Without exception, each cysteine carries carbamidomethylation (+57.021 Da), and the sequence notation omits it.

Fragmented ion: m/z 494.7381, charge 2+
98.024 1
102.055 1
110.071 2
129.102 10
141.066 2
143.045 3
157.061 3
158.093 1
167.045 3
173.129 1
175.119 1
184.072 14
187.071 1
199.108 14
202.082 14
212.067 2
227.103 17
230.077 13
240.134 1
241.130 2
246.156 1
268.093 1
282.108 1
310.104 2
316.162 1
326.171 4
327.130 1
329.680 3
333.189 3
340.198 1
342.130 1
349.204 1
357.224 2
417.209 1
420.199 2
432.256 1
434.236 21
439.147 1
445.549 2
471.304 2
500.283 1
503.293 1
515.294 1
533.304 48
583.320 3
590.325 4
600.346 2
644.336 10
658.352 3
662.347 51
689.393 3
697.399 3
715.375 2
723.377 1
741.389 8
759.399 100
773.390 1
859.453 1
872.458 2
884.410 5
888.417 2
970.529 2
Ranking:
1) NDPEVTRGT [99%]
Molecular formula: C39H65N13O17
Precursor error: -0.5 ppm
Share of listed intensity explained: 77%
Peptide ends: one end was not made by the enzyme
Annotation: {"y1-H2O": 102.055, "int PE-CO": 199.108, "a2": 202.082, "b2-H2O": 212.067, "int PE": 227.103, "b2": 230.077, "b3-NH3": 310.104, "y3-NH3": 316.162, "int PEV": 326.171, "b3": 327.130, "y3": 333.189, "int DPE": 342.130, "int VTR": 357.224, "y4-NH3": 417.209, "y4": 434.236, "b4-NH3": 439.147, "y5-H2O": 515.294, "y5": 533.304, "int PEVTR": 583.320, "y6-H2O": 644.336, "y6": 662.347, "y7-H2O": 741.389, "y7": 759.399}

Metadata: Sample origin: Caenorhabditis elegans. Experimental condition: strain: syp-4::ha(ie29); gfp::cosa-1(meIs8); genotype: HA-tagged SYP-4, GFP-tagged COSA-1; material: meiotic nuclei from germline; time: young adult (48 hours after L1); medium: peptone-enriched nematode growth medium with E. coli OP50; treatment: bait: anti-HA antibody (SYP-4::HA); extract: anti-HA immunoprecipitation, in-gel digestion. Protein digestion was performed with chymotrypsin.